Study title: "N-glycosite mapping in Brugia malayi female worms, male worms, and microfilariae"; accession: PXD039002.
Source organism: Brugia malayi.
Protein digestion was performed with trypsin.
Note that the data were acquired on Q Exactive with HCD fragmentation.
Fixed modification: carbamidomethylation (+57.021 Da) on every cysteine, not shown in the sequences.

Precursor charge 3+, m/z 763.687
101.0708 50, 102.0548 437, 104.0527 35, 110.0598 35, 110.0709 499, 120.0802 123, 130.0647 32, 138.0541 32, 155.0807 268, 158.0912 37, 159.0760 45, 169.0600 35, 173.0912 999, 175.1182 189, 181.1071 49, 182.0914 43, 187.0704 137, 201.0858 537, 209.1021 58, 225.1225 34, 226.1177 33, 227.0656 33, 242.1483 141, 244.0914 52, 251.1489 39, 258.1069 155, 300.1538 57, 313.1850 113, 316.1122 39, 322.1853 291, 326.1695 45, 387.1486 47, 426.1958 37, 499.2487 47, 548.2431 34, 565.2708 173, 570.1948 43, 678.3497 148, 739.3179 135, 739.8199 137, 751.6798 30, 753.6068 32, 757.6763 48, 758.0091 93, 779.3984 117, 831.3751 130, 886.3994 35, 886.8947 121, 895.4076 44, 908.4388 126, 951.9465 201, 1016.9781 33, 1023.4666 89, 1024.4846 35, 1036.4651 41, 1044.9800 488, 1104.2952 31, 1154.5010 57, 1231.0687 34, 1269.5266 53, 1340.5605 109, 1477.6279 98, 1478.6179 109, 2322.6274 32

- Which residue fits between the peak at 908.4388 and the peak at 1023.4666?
  The spacing of 115.0278 matches aspartate (D), whose residue mass is 115.0269.

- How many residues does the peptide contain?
  20 residues.

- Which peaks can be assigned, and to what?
  175.1182 y1 +R, 322.1853 y2 +F, 226.1177 y3++ +E, 565.2708 y4 +N, 678.3497 y5 +L, 779.3984 y6 +T, 908.4388 y7 +E, 1023.4666 y8 +D, 1154.5010 y9 +M, 1269.5266 y10 +D, 1340.5605 y11 +A, 1477.6279 y12 +H, 739.3179 y12++, 831.3751 y14++ +AI, 895.4076 y15++ +Q, 951.9465 y16++ +L, 1044.9800 y18++ +GE, 201.0858 b2 +AE, 258.1069 b3 +G, 387.1486 b4 +E, 158.0912 y1-NH3, 548.2431 y4-NH3, 886.3994 y15-H2O++, 886.8947 y15-NH3++, 1036.4651 y18-NH3++, 173.0912 a2, 757.6763 precursor-H2O+++, 758.0091 precursor-NH3+++, 159.0760 int(EG-CO), 169.0600 int(EG-H2O), 181.1071 int(HA-CO), 187.0704 int(EG), 209.1021 int(HA), 242.1483 int(LQ), 244.0914 int(NE), 251.1489 int(IH), 300.1538 int(GEL), 313.1850 int(LQA), 316.1122 int(EGE), 101.0708 immonium Q, 102.0548 immonium E, 104.0527 immonium M, 110.0709 immonium H, 120.0802 immonium F, 739.8199 y12++ isotope

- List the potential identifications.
  - AEGELQAIHADMDETLNEFR 99%

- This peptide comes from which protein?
  Myosin heavy chain B (MHC B), putative (Bm3307, A0A4E9FJB5), residues 1744 to 1763 (other genes whose proteins hold it: 2).

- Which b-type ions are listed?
  b2, b3 and b4.